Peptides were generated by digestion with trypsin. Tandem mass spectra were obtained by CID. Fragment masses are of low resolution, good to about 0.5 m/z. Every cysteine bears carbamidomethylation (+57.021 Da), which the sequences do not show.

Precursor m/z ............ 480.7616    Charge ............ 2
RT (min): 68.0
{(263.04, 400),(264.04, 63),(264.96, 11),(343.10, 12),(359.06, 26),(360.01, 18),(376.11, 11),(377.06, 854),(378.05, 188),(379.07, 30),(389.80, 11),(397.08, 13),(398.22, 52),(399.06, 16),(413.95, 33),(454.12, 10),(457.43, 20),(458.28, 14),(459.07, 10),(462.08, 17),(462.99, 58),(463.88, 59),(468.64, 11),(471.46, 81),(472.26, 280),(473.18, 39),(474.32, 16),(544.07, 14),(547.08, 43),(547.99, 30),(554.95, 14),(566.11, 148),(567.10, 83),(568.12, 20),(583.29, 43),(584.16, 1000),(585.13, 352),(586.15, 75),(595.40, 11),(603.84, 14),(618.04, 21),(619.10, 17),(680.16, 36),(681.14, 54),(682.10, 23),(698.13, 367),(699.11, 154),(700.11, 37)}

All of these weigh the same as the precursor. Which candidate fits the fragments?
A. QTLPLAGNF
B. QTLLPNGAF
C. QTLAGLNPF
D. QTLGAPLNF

C; QTLAGLNPF. Matched b and y ions by option: 3 for A, 2 for B, 9 for C and 5 for D.

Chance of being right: 98%
Labelled peaks: 584.16 = b6+; 377.06 = y3+; 263.04 = y2+; 698.13 = b7+; 585.13 = b6+ isotope; 378.05 = y3+ isotope; 699.11 = b7+ isotope; 566.11 = b6-H2O+; 471.46 = precursor-H2O++; 681.14 = b7-NH3+; 547.08 = y5+; 680.16 = b7-H2O+; 413.95 = b4+; 359.06 = y3-H2O+; 682.10 = b7-NH3+ isotope; 618.04 = y6+